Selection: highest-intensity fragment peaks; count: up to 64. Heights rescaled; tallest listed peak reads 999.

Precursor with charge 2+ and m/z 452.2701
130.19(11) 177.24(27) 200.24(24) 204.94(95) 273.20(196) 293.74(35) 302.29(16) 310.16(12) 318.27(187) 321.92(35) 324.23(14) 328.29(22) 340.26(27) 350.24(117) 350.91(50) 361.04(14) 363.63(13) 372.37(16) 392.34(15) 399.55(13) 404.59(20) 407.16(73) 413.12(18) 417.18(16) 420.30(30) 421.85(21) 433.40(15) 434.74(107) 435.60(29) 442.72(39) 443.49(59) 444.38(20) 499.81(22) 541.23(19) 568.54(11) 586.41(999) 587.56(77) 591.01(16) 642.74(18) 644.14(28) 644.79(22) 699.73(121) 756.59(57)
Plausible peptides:
* FGLPTGAIK	0.98
Modified residues: none | Formula: C43H70N10O11 | Calculated monoisotopic mass: 902.5226 Da | Error: +3.4 ppm | Bonds covered: 3 of 8 | Source protein: Carbohydrate-binding module family 50 protein (M408DRAFT_327649, A0A0C2WZF1) | Location: 361-369 | Residues whose order the peaks leave open: P4-K9
What each peak is:
177.24,a2
204.94,b2
293.74,y6^2+
318.27,b3
350.24,y7^2+
443.49,parent-18^2+
586.41,y6
587.56,y6 isotope
699.73,y7
756.59,y8

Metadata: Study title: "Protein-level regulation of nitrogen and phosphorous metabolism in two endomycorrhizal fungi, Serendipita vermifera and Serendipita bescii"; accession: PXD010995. The sample derives from Serendipita vermifera MAFF 305830. Recorded for this sample: method: 2D LC-MS/MS, LTQ Orbitrap. Proteins were subjected to digestion with trypsin. Fragments were measured at unit resolution, so match them within 0.5 m/z.